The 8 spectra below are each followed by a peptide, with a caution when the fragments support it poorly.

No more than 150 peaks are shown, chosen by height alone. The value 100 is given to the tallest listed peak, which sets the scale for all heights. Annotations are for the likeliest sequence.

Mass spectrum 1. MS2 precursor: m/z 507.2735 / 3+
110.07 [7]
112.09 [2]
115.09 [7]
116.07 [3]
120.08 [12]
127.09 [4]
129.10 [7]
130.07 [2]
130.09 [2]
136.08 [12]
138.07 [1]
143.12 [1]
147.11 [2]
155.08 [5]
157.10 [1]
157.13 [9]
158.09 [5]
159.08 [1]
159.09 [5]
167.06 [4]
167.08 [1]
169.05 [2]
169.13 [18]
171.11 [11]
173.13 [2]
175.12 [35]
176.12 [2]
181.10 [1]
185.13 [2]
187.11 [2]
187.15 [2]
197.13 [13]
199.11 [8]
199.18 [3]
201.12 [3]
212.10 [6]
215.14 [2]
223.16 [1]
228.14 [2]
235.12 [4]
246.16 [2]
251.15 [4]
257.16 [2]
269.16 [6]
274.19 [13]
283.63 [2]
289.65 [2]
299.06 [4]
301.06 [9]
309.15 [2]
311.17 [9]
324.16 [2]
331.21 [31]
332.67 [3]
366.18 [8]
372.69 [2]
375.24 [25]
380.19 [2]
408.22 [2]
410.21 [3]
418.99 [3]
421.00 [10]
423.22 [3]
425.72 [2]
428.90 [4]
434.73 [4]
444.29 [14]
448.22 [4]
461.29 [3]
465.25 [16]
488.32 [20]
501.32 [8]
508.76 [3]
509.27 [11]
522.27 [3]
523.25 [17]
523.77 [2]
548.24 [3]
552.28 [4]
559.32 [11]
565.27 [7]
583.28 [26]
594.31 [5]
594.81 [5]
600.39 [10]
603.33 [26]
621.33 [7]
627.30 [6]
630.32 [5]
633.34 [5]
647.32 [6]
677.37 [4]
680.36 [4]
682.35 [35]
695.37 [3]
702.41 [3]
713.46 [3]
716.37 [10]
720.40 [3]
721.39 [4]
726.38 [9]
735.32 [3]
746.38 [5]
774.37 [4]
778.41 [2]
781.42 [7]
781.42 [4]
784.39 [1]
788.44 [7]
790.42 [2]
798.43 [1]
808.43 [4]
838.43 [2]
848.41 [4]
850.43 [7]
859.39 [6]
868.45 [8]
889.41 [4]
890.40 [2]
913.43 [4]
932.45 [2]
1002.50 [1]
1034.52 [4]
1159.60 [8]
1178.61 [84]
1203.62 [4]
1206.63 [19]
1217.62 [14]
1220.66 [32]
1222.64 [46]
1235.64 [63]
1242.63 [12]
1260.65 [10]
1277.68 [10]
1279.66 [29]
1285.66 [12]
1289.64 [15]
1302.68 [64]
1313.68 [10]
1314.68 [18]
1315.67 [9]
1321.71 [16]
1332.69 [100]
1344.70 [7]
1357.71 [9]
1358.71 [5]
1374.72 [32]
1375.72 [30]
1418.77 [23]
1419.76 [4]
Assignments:
ion	m/z
immonium R-NH3	112.09
y1-NH3+	158.09
a2+	169.13
y1+	175.12
y1+ iso1	176.12
b2+	197.13
y2-NH3+	257.16
y2+	274.19
y3+	375.24
y11+++	408.22
y8-NH3++	448.22
y4+	488.32
b5+	509.27
y5+	627.30
b7-H2O+	677.37
b7+	695.37
y6+	726.38
y11+	1222.64
Peptide: VPTPNVSVVDLTVR with an aluminium ion in place of three protons (+23.958 Da) (unlocalised), probable, 90%

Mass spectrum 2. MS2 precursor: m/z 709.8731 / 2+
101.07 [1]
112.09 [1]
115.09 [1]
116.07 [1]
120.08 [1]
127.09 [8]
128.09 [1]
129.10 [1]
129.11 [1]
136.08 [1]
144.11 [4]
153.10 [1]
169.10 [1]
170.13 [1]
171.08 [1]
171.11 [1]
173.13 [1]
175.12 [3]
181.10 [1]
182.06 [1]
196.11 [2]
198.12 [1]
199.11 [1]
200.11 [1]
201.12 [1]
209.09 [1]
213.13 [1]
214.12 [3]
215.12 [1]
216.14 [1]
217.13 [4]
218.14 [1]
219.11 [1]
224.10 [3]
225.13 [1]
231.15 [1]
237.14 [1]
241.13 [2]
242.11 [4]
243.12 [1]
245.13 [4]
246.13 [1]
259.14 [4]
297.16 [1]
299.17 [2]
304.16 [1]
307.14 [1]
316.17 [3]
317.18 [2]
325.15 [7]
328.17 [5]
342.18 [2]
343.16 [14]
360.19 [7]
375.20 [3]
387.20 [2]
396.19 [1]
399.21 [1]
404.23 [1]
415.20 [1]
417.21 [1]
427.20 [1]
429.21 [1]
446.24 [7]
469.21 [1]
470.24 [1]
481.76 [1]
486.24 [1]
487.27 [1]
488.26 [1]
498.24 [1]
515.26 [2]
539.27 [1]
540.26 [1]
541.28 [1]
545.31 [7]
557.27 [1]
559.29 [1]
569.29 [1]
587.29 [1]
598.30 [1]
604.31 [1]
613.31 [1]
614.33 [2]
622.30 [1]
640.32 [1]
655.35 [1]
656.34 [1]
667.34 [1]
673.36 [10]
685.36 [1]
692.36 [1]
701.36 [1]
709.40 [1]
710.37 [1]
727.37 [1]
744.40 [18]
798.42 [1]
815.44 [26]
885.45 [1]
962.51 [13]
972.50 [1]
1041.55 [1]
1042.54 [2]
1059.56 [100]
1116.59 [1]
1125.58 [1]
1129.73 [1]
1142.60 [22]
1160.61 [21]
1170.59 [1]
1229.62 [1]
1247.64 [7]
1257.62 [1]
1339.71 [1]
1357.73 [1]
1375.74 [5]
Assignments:
ion	m/z
immonium Q	101.07
immonium R-NH3	112.09
immonium F	120.08
a1+	144.11
internal VA	171.11
y1+	175.12
internal TP-H2O	181.10
internal TP	199.11
internal AQ	200.11
internal PF-CO	217.13
internal PF-CO iso1	218.14
internal FA	219.11
a2+	231.15
b2-H2O+	241.13
b2-NH3+	242.11
b2-NH3+ iso1	243.12
internal PF	245.13
internal PF iso1	246.13
b2+	259.14
internal AQV	299.17
y2+	304.16
internal PFA	316.17
b3-H2O+	342.18
b3-NH3+	343.16
b3+	360.19
y3+	375.20
internal PFAA	387.20
internal TPFA	417.21
y4-NH3+	429.21
y4+	446.24
y9++	481.76
internal PFAAQ	515.26
y5+	545.31
b5-NH3+	587.29
b5+	604.31
internal PFAAQV	614.33
y6-H2O+	655.35
y6-NH3+	656.34
y6+	673.36
p-NH3++	701.36
y7-NH3+	727.37
y7+	744.40
y8-NH3+	798.42
y8+	815.44
y9+	962.51
y10-H2O+	1041.55
y10+	1059.56
y11-H2O+	1142.60
y11+	1160.61
y12-H2O+	1229.62
y12+	1247.64
Peptide: K[Carbamyl]STPFAAQVAAER, favoured, 65% / [Carbamyl]-KSTPFAAQVAAER, outside chance, 20%
Positional isomers that this scan does not fully resolve.
Protein match: Small ribosomal subunit protein uS11 (rpsK, A0A0M3EZB3)

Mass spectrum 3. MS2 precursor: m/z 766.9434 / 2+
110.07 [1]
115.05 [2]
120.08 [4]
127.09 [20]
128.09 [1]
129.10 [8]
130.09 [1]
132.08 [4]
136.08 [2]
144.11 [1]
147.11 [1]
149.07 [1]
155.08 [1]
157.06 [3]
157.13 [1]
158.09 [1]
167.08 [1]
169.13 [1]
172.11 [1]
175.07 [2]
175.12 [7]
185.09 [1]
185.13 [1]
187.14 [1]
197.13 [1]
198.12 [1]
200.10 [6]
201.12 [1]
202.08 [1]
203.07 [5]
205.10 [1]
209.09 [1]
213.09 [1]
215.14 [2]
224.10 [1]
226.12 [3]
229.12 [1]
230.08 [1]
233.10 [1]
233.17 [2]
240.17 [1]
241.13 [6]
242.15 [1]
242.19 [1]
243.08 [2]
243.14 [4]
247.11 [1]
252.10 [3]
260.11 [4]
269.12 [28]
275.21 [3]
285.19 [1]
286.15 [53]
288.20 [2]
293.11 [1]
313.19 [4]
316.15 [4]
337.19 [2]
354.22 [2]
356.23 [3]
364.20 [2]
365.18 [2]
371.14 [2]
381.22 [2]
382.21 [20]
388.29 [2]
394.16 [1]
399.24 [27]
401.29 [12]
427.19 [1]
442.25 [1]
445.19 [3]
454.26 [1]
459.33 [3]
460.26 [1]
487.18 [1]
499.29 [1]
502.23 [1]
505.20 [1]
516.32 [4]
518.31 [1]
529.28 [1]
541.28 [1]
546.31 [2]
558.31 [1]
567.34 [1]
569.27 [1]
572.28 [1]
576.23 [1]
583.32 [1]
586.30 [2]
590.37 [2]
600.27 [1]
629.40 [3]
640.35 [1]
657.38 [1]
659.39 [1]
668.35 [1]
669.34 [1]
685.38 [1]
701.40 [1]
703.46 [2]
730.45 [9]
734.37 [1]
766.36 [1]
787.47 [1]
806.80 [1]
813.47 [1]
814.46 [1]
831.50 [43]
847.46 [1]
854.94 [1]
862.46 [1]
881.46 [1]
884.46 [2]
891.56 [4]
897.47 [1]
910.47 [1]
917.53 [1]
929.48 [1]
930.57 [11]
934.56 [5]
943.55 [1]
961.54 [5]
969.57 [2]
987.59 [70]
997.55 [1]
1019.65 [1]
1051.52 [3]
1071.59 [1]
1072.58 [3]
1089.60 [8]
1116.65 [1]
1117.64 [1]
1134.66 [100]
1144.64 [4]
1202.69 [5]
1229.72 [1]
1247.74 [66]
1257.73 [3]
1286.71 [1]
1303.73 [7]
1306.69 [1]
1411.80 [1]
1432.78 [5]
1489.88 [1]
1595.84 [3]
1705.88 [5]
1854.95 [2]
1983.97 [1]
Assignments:
ion	m/z
immonium F	120.08
y1-NH3+	158.09
y1+	175.12
internal TL-CO	187.14
internal TL-H2O	197.13
internal VT	201.12
internal FG	205.10
internal TL	215.14
internal LD	229.12
b2-NH3+	269.12
internal K[Carbamyl]L	285.19
b2+	286.15
y2+	288.20
b3-H2O+	381.22
b3-NH3+	382.21
b3+	399.24
y3+	401.29
y4-NH3+	499.29
y4+	516.32
a4+	518.31
b4-NH3+	529.28
b4+	546.31
b5-NH3+	586.30
y5+	629.40
b6-NH3+	685.38
y6+	730.45
y7-NH3+	814.46
y7+	831.50
y8+	930.57
y9-H2O+	969.57
y9+	987.59
y10-H2O+	1116.65
y10+	1134.66
y11+	1247.74
Peptide: NK[Carbamyl]LFGVTTLDIIR, probable, 90%
Chemical formula: C69H117N19O20 | Monoisotopic mass: 1531.8722 Da | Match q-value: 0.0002 | Protein match: Malate dehydrogenase (mdh, A0A7H8UCD5)

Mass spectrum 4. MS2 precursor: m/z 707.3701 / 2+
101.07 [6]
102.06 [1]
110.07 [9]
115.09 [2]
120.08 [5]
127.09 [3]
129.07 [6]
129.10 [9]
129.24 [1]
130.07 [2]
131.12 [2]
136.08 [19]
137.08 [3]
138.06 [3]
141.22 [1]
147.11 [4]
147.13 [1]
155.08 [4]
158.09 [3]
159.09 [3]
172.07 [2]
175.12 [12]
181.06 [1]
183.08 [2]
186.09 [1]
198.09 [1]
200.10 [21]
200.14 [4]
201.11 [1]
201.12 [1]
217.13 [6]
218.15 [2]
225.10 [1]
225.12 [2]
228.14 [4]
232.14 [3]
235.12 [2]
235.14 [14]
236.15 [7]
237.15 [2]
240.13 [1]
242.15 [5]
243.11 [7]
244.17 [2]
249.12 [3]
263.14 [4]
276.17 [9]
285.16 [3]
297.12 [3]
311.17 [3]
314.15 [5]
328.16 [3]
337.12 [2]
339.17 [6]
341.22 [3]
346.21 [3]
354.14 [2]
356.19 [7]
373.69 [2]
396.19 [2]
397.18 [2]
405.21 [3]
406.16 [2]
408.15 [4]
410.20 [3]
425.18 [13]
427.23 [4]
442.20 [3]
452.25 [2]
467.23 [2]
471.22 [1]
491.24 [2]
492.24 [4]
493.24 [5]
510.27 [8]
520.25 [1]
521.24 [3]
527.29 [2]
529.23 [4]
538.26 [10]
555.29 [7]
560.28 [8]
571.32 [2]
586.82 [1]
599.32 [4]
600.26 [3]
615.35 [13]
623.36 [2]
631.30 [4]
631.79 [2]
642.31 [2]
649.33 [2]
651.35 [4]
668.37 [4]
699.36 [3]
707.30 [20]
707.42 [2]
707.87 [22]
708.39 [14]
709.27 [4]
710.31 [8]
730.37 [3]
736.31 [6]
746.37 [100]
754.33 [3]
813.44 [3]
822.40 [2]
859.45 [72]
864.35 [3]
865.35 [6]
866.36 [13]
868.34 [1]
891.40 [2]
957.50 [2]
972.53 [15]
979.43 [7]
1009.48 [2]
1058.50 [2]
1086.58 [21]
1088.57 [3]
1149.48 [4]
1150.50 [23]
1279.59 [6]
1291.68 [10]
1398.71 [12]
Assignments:
ion	m/z
a2+	101.07
b2+	129.07
y1-H2O+	129.10
y1+	147.11
b3+	200.10
y2-H2O+	200.14
b3+ iso1	201.11
y2-NH3+	201.12
y2+	218.15
internal NI	228.14
internal QN	243.11
internal AQN	314.15
b4+	328.16
internal NII	341.22
y4+	346.21
internal QNI	356.19
y8++	373.69
b5-NH3+	425.18
internal AQNI	427.23
b5+	442.20
a6+	527.29
internal PS[Formyl]STGA	529.23
b6-NH3+	538.26
b6+	555.29
y12-NH3++	599.32
y7-H2O+	631.30
y7+	649.33
b7-NH3+	651.35
b7+	668.37
y8+	746.37
y9+	859.45
y10+	972.53
y11+	1086.58
Peptide: GAAQNIIPS[Formyl]STGAAK, outside chance, 35% / GAAQNIIPSS[Formyl]TGAAK, outside chance, 35% / GAAQNIIPSST[Formyl]GAAK, outside chance, 20%
Positional isomers that this scan does not fully resolve.

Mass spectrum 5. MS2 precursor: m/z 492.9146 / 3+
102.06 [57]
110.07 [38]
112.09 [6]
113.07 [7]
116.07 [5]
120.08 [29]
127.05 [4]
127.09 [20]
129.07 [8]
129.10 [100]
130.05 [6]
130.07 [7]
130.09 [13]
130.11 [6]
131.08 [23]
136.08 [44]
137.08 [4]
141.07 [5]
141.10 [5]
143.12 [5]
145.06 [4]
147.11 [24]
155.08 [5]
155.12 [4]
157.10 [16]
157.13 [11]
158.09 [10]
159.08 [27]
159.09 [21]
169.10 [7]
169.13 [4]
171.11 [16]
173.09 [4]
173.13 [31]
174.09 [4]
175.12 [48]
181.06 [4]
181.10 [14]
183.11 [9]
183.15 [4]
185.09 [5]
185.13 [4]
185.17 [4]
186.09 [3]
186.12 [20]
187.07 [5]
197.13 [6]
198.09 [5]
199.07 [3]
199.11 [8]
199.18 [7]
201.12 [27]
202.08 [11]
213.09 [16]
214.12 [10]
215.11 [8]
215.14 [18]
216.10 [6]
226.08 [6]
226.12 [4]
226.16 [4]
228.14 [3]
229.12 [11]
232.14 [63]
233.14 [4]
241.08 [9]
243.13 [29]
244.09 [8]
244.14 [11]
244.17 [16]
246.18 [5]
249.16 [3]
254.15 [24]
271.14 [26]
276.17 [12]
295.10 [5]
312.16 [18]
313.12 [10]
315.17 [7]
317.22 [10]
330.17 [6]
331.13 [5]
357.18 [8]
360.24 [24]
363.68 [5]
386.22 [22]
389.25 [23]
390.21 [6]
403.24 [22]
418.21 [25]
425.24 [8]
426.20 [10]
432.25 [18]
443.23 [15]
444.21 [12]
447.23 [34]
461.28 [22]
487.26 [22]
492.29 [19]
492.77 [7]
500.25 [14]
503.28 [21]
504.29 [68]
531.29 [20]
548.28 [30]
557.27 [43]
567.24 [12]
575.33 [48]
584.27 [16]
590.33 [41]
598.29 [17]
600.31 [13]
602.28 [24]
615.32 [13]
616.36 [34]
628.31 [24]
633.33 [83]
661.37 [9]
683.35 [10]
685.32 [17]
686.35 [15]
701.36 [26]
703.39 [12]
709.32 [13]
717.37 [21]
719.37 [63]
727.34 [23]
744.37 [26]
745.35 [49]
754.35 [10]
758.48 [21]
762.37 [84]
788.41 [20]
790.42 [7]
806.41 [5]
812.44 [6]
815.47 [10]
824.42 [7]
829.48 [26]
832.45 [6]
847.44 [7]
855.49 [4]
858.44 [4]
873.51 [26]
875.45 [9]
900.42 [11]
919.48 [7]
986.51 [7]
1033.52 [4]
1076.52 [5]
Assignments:
ion	m/z
immonium E	102.06
immonium R-NH3	112.09
a2+	131.08
b2-H2O+	141.07
y1-NH3+	158.09
b2+	159.08
y1+	175.12
y2-NH3+	215.11
y2+	232.14
y2+ iso1	233.14
a3+	244.17
b3-H2O+	254.15
internal SLE-H2O	312.16
internal ENS-H2O	313.12
internal NSL	315.17
internal SLE	330.17
internal ENS	331.13
internal LEN	357.18
y3-NH3+	386.22
y3+	403.24
internal SLEN	444.21
y4-NH3+	487.26
y4+	504.29
b6-H2O+	584.27
b6+	602.28
y5-H2O+	615.32
y5+	633.33
y6-H2O+	744.37
y6-NH3+	745.35
y6+	762.37
y7-NH3+	858.44
y9+	1076.52
Peptide: ASLENSLEETK[Carbamyl]GR, probable, 90%
Chemical formula: C59H101N19O25 | Monoisotopic mass: 1475.7216 Da

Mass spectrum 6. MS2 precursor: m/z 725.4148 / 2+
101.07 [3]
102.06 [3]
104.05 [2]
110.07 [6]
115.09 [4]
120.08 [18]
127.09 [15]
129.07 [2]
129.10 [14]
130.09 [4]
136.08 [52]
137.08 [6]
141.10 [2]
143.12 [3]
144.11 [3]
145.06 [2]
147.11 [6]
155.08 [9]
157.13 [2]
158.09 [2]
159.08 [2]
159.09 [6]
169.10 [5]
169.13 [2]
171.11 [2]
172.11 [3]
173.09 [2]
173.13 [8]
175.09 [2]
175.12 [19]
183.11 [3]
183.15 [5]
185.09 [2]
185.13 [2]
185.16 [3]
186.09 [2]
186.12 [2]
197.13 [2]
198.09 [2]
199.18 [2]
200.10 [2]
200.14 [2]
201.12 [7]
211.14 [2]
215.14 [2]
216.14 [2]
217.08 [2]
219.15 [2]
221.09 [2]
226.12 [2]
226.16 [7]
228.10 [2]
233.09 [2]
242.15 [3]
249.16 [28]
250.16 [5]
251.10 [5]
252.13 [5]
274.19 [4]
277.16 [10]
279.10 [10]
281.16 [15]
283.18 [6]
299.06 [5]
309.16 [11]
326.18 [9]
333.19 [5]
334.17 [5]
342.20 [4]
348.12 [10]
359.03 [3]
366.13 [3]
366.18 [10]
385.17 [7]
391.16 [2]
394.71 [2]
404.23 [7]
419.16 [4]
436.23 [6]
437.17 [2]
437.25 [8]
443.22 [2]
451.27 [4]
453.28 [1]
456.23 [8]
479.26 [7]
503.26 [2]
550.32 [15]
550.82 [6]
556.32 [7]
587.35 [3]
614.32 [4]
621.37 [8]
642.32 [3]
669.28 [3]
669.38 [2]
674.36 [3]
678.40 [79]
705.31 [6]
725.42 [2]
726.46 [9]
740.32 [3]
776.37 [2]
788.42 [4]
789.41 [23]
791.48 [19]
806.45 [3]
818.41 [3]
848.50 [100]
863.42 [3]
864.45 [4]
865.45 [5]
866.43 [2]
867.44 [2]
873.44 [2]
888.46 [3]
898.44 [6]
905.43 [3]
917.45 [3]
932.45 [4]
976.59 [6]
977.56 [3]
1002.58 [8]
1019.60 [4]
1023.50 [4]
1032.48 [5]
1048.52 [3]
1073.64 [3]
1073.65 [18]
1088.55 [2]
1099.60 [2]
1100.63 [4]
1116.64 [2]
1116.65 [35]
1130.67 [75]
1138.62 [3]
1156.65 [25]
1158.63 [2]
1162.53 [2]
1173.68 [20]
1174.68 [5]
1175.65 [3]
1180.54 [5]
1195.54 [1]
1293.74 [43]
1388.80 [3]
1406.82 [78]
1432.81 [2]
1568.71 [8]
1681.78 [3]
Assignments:
ion	m/z
internal GA-CO	101.07
internal GP-CO	127.09
internal GA	129.07
immonium Y	136.08
immonium Y iso1	137.08
internal GI-CO	143.12
internal GP	155.08
internal AL-CO	157.13
y1-NH3+	158.09
internal GI	171.11
y1+	175.12
internal AL	185.13
internal YG	221.09
internal IGA	242.15
a2+	249.16
a2+ iso1	250.16
y2+	274.19
b2+	277.16
internal GPK[Carbamyl]	326.18
y3+	437.25
y10-NH3++	550.32
y5+	621.37
b6-NH3+	642.32
y6+	678.40
y7+	791.48
y8+	848.50
y9-NH3+	1002.58
y9+	1019.60
y10+	1116.65
y11-NH3+	1156.65
b11-H2O+	1158.63
y11+	1173.68
y11+ iso1	1174.68
Peptide: IYGPK[Carbamyl]GIGALYVR, probable, 90%
Chemical formula: C68H108N18O17 | Monoisotopic mass: 1448.8140 Da | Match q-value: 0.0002 | Protein match: Cysteine desulfurase IscS (iscS, A0AA42QW76)

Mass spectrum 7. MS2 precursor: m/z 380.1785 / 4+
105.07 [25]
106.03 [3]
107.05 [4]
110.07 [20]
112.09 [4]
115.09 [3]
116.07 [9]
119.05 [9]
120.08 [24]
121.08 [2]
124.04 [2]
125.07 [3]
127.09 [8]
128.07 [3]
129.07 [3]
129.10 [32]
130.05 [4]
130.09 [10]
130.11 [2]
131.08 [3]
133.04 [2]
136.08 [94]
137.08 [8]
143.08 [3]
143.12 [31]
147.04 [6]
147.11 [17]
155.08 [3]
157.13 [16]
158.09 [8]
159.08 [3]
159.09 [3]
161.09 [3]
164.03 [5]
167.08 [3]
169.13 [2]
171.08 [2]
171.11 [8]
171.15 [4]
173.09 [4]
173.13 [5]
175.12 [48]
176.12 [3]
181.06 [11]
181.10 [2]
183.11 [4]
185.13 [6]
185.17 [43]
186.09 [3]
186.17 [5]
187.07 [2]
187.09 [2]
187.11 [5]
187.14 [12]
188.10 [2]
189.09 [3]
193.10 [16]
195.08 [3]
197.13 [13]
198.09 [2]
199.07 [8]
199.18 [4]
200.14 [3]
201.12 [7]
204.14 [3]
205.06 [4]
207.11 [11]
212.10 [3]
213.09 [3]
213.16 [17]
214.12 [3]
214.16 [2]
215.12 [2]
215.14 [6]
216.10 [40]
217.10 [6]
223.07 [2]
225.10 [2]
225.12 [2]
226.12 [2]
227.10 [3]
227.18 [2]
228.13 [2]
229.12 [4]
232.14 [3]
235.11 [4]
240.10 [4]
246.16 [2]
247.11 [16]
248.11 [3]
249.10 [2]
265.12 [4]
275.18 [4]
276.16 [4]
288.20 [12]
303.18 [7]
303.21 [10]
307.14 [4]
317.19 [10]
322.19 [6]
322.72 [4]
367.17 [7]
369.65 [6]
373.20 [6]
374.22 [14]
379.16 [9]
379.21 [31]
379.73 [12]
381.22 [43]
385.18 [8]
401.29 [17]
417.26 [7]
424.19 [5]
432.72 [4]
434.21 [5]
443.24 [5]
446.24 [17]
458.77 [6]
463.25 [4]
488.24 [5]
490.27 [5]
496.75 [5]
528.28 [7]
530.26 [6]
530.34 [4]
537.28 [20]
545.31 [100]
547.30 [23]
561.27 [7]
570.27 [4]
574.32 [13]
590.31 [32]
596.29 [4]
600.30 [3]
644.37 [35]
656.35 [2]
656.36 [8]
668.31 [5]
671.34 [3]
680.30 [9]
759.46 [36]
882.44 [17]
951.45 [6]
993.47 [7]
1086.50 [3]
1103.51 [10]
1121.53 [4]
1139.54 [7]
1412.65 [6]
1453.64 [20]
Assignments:
ion	m/z
immonium R-NH3	112.09
y1-H2O+	129.10
y1-NH3+	130.09
y1-H2O+ iso1	130.11
immonium Y	136.08
immonium Y iso1	137.08
y1+	147.11
a2+	188.10
b2-H2O+	198.09
b2-NH3+	199.07
b2+	216.10
b2+ iso1	217.10
y2+	303.21
y6++	385.18
y3+	417.26
y7-H2O++	432.72
y8-H2O++	496.75
y4-NH3+	528.28
y4+	545.31
y9-H2O++	561.27
y9++	570.27
y5-H2O+	680.30
y7+	882.44
y8-NH3+	993.47
y9-H2O+	1121.53
y9+	1139.54
y11-H2O+	1412.65
Peptide: SQYEQLAEQNRK + an aluminium ion in place of three protons (+23.958 Da) (site open), probable, 90%
Protein match: Keratin, type I cytoskeletal 10 (KRT10, P13645)

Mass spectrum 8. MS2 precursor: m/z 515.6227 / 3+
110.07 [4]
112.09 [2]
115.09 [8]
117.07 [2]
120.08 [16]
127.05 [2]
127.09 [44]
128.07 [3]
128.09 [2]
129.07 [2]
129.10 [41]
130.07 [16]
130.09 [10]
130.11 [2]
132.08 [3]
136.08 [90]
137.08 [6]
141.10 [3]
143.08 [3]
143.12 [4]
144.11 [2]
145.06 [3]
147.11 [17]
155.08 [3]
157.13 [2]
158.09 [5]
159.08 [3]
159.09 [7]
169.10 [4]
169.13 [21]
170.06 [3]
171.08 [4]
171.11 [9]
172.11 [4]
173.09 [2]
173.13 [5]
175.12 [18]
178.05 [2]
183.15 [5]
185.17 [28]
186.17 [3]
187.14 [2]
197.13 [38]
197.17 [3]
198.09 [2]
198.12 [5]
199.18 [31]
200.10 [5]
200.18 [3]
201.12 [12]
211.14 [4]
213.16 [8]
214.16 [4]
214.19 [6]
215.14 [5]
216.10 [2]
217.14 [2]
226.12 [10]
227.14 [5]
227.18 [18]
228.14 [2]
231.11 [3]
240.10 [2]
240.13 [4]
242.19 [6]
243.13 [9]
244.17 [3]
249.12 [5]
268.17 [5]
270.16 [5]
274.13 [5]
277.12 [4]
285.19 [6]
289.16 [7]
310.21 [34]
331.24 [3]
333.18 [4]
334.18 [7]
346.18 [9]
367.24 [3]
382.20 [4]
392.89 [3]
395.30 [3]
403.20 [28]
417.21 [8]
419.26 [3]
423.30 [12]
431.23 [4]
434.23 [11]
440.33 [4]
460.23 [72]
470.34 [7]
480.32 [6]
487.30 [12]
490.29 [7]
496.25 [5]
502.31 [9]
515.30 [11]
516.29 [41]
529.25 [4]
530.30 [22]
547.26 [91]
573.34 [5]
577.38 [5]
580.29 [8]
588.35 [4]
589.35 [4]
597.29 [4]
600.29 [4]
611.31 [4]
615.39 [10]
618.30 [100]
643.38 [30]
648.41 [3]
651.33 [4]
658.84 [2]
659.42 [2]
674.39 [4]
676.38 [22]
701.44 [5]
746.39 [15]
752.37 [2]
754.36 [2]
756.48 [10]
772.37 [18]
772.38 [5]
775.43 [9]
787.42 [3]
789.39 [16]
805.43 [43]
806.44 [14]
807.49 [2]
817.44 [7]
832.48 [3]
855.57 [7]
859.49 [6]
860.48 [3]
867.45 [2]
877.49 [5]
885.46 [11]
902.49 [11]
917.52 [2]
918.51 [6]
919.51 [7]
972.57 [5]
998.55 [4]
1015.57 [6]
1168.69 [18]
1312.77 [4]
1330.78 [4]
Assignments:
ion	m/z
immonium R-NH3	112.09
internal SG-CO	117.07
internal SG-H2O	127.05
immonium Y	136.08
immonium Y iso1	137.08
a2+	143.12
internal SG	145.06
y1-NH3+	158.09
internal AS	159.08
internal PV-CO	169.13
b2+	171.11
y1+	175.12
internal VI-CO	185.17
internal VI-CO iso1	186.17
internal PV	197.13
internal ASG-H2O	198.09
internal II-CO	199.18
internal II-CO iso1	200.18
internal VI	213.16
internal ASG	216.10
internal II	227.18
y7++	274.13
internal IK[Carbamyl]	285.19
y3+	289.16
internal PVI	310.21
b3+	334.18
y4+	346.18
y5+	403.20
internal GYPV	417.21
internal PVII	423.30
b4+	431.23
y6+	460.23
a5+	502.31
y7-H2O+	529.25
b5+	530.30
y7+	547.26
y8-H2O+	600.29
a6+	615.39
y8+	618.30
b6+	643.38
y9-NH3+	772.37
y10-NH3+	885.46
y10+	902.49
y11-NH3+	998.55
y11+	1015.57
Peptide: IGYPVIIK[Carbamyl]ASGGGGGR, probable, 90%
Chemical formula: C68H113N21O20 | Monoisotopic mass: 1543.8471 Da | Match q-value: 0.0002

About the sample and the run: The sample is from Enterobacter cloacae. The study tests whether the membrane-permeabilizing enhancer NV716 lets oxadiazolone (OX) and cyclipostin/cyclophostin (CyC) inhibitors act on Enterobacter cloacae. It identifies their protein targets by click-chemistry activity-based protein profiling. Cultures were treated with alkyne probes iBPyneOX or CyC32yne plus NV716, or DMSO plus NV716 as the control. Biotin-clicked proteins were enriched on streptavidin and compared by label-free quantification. Digestion protease: trypsin. The peptides were measured on Q Exactive Plus. The peak lists were processed by MaxQuant, which moves fragments of known charge to their 1+ m/z.